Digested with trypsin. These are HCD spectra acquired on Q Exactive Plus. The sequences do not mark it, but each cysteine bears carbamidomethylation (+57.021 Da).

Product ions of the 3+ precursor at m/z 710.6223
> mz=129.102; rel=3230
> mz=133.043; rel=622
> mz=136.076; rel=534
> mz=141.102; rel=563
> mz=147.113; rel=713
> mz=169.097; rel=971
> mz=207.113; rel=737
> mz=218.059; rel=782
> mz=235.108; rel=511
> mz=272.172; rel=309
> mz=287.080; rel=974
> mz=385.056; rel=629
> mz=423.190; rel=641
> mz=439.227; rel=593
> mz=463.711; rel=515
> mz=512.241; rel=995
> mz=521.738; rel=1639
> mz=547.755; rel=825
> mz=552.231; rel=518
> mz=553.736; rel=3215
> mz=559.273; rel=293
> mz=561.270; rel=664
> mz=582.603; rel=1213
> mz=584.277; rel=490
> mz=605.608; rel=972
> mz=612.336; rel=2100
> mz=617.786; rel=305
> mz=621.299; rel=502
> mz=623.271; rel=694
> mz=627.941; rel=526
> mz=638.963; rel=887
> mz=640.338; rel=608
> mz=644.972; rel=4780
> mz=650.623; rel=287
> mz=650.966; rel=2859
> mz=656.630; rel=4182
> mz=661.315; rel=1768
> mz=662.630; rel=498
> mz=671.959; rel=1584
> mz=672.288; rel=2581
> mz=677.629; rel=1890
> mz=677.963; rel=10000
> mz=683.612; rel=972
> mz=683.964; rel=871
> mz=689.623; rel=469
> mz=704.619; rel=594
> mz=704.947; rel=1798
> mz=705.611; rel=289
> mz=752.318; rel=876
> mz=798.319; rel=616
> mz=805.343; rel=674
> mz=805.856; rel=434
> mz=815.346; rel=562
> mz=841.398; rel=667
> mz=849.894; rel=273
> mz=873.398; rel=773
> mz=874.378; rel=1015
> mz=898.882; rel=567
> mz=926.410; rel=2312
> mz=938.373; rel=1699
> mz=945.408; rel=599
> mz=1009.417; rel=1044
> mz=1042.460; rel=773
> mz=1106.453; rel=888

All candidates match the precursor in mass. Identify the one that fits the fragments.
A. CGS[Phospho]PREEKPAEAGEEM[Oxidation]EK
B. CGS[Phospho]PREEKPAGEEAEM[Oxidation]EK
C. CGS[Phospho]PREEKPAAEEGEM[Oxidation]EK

B, namely CGS[Phospho]PREEKPAGEEAEM[Oxidation]EK.

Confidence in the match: 99%
Ions assigned: y1-H2O (129.102), a1 (133.043), internal PA-CO (141.102), y1 (147.113), internal PA (169.097), b2 (218.059), b3-H3PO4 (287.080), b3 (385.056), y3 (423.190), b8-H3PO4(2+) (463.711), b9-H3PO4(2+) (512.241), y10-CH4SO(2+) (521.738), b10-H3PO4(2+) (547.755), y4 (552.231), y10(2+) (553.736), y5-CH4SO (559.273), y15(3+) (582.603), y11(2+) (617.786), y5 (623.271), internal PREEK (640.338), prec-H3PO4(3+) (677.963), prec-H2O(3+) (704.619), prec-NH3(3+) (704.947), y6 (752.318), b7-H3PO4 (798.319), b15-H3PO4(2+) (805.343), y15-CH4SO(2+) (841.398), y15(2+) (873.398), y8-CH4SO (874.378), b8-H3PO4 (926.410), y8 (938.373), y9-CH4SO (945.408), y9 (1009.417), y10-CH4SO (1042.460), y10 (1106.453)